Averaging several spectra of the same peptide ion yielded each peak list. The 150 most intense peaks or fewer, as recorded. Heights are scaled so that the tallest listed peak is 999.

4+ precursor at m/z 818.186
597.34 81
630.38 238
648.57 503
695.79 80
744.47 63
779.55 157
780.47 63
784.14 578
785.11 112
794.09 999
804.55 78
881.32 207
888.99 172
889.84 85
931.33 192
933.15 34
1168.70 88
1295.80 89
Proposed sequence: [+304.2054]-ADDC[+57.0215]IGPEVETLVASLPEGGVLLLENVR (low, 60%)
Fragment annotation: 784.14: y15^2, 648.57: y12^2, 630.38: y5, 881.32: y17-18^2 or y17-17^2, 931.33: b15^2, 1295.80: y12

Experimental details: The biological material was derived from Arabidopsis thaliana. Fragmentation: CID. MS2 resolution: low (0.5 m/z tolerance).